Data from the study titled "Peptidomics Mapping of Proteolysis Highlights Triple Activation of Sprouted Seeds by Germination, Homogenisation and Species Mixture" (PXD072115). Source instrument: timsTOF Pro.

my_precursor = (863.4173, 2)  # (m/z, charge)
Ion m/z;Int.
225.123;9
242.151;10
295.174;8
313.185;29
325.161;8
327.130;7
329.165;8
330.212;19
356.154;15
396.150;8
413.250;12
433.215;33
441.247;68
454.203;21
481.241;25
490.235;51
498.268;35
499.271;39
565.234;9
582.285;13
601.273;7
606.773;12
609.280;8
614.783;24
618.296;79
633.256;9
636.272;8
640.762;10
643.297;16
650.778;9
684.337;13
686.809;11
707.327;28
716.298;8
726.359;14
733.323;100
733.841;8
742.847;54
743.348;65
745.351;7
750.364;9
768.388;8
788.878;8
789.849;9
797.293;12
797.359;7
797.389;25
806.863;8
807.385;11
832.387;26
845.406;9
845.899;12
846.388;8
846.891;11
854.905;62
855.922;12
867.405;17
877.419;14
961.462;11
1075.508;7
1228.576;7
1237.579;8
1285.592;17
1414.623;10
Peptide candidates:
  IQAQGPGNQVDQGRGSN (secure, 99%)
Theoretical neutral mass: 1724.8190 Da
Bond coverage: 11 of 16
Organism: Cicer arietinum
Observed mass: 1724.820 Da
Peptide ends: one end was not made by the enzyme
Order not fixed by the main ion series: P6-Q9, R14-S16
Annotated peaks:
y7: 733.323
y6: 618.296
b4: 441.247
y15 2+ iso1: 743.348
prec-NH3 2+: 854.905
y15 2+: 742.847
y5: 490.235
b5: 498.268
y4: 433.215
b3: 313.185
y14 2+: 707.327
y8: 832.387
b5-NH3: 481.241
b16 2+: 797.389
y12 2+: 614.783
y13: 1285.592
y13 2+: 643.297
b9-NH3: 877.419
a4: 413.250
b2: 242.151
b2-NH3: 225.123
b16-NH3 2+: 788.878
y7-NH3: 716.298
y16 2+: 806.863
b3-H2O: 295.174
y15-H2O 2+: 733.841
b15-NH3 2+: 745.351
y12: 1228.576
y6-NH3: 601.273